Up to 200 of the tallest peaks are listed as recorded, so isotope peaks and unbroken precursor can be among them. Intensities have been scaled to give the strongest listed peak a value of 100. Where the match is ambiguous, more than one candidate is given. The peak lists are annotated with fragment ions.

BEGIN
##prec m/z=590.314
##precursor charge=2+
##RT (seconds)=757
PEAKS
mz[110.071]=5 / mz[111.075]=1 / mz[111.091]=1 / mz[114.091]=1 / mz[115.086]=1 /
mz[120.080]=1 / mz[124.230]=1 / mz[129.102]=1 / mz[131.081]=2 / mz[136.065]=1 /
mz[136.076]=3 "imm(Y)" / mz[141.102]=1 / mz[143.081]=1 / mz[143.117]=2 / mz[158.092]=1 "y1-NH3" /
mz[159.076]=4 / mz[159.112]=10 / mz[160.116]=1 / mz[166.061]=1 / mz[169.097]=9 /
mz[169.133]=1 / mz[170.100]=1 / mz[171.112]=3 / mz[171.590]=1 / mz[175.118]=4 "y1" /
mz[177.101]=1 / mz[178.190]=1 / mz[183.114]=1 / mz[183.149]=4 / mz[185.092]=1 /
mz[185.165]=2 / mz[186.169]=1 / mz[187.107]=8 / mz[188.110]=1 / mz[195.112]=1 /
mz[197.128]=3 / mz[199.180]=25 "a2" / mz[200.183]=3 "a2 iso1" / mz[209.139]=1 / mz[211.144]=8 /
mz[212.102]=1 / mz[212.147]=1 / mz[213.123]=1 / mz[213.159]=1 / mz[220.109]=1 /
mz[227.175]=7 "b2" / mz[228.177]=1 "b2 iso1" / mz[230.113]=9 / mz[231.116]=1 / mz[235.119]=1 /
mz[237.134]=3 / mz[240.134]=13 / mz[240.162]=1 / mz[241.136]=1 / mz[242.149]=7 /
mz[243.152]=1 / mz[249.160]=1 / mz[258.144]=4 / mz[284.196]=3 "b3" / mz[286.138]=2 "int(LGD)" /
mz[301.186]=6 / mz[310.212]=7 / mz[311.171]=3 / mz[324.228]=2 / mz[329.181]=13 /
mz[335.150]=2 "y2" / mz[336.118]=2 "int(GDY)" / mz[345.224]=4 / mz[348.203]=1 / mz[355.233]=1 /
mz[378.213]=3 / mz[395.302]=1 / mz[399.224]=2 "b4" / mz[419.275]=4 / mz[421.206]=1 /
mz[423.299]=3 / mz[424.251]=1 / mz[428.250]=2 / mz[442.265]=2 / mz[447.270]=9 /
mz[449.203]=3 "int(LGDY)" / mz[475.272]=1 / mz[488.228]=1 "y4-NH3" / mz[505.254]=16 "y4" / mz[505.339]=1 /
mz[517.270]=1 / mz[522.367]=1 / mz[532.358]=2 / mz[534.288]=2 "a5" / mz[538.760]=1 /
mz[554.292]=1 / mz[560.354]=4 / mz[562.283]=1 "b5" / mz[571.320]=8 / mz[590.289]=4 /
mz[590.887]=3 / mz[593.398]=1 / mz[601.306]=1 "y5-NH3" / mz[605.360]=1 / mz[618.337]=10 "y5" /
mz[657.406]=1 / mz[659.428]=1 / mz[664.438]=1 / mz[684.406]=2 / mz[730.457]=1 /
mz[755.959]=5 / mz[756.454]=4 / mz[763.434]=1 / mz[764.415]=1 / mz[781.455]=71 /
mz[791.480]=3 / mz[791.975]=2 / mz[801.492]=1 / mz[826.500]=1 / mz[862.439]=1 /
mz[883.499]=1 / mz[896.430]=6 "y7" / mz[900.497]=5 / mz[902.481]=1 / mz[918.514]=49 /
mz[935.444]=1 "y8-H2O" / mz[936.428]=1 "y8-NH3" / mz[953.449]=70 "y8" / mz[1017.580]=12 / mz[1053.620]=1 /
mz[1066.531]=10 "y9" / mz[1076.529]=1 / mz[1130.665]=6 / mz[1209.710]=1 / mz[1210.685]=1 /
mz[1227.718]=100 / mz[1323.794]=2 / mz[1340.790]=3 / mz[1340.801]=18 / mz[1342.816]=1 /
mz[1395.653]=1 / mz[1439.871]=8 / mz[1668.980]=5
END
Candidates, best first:
1. LLGDYLGLC[Carbamidomethyl]R	99%
Monoisotopic mass: 1178.6118 Da
Explained intensity: 25%
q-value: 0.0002
Order not fixed by the main ion series: G7-L8

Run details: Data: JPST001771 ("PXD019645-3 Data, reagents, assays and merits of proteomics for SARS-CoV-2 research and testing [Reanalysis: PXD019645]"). Sample details: material: cells. Digestion of the proteins employed trypsin. Spectra were acquired on Orbitrap Fusion Lumos.